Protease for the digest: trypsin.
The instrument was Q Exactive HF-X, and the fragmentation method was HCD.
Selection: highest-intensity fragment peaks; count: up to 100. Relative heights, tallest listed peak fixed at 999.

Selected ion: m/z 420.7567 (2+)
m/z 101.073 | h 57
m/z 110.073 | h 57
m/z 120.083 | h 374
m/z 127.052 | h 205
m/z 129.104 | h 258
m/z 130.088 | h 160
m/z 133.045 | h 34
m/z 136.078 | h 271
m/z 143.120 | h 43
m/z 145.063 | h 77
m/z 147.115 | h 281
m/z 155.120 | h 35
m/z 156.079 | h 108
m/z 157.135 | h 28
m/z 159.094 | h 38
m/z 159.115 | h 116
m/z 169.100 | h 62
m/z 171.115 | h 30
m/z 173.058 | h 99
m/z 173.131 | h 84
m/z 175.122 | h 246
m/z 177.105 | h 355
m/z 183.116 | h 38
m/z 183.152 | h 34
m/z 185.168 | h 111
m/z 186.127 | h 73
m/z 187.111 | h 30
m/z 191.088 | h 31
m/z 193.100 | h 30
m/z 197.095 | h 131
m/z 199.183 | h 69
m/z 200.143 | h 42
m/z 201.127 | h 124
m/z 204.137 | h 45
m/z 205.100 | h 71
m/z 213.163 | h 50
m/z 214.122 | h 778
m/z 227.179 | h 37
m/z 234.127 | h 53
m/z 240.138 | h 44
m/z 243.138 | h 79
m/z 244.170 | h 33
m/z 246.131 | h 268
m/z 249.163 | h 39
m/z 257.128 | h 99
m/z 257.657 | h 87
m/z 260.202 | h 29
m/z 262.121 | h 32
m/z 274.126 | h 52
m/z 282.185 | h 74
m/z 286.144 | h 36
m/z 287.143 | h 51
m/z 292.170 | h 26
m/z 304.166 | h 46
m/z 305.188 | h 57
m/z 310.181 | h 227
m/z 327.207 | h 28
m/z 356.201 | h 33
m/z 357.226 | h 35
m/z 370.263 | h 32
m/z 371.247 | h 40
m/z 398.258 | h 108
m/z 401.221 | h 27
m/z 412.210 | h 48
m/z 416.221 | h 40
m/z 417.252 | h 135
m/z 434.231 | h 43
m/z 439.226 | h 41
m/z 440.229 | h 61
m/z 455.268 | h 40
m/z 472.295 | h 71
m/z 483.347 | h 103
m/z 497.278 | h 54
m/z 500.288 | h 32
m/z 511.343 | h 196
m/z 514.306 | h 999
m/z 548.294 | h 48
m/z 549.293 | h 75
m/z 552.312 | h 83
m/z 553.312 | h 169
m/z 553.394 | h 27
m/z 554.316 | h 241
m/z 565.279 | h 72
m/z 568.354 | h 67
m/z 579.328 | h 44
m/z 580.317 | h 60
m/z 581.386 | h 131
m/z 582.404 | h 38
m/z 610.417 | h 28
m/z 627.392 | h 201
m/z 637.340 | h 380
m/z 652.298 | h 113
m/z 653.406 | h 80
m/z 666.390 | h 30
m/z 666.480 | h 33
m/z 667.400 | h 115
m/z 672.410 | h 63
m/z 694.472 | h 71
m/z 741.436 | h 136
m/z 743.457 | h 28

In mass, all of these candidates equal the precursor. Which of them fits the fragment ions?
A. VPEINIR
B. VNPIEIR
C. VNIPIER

C (VNIPIER). The counts of b and y ions that match are 3 for A, 6 for B and 10 for C.

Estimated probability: 99%
Assigned peaks: y1 175.122, y2 304.166, y3 417.252, y4 514.306, y4^2 257.657, y5 627.392, y6 741.436, b2 214.122, b3 327.207, b6 666.390, y2-NH3 287.143, y4-NH3 497.278, b2-NH3 197.095, b3-NH3 310.181, a2 186.127